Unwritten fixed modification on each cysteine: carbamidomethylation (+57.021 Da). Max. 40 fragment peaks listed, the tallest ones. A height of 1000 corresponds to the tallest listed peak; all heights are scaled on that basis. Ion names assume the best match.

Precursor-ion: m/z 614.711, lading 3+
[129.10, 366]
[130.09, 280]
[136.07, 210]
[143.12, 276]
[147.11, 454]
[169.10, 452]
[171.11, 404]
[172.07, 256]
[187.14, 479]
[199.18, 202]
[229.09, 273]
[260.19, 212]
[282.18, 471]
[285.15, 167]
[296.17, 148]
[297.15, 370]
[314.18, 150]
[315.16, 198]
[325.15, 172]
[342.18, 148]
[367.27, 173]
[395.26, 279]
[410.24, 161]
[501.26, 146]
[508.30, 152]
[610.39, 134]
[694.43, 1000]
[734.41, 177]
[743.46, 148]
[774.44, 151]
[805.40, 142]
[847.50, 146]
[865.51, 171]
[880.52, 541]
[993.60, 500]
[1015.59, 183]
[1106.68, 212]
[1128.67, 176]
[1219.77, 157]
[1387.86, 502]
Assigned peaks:
  147.11 y1 +K
  260.19 y2 +L
  187.14 y3++ +L
  743.46 y6 +EIQ
  880.52 y7 +H
  993.60 y8 +L
  1106.68 y9 +I
  1219.77 y10 +L
  610.39 y10++
  1387.86 y12 +PA
  694.43 y12++
  171.11 b2 +IG
  285.15 b3 +N
  342.18 b4 +G
  129.10 y1-H2O
  130.09 y1-NH3
  325.15 b4-NH3
  143.12 a2
  314.18 a4
  169.10 int PA
  172.07 int GN
  229.09 int GNG
  282.18 int LPA
  395.26 int LPAL
Matches:
* IGNGLPALILHEIQLLK, very high, 99%
Mods: none | Molecular formula: C86H148N22O22 | Bonds covered: 12 of 16 | From protein: Bifunctional coenzyme A synthase (COASY, A0A671YIP6) | Residues: 293-309 | Protein's organism: Sparus aurata

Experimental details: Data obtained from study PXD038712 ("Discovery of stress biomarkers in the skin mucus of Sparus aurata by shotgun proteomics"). The sample was obtained from Sparus aurata. Conditions of this sample: material: skin mucus; treatment: hypoxia. Cleaved with trypsin. Measurements were performed with Q Exactive as the instrument.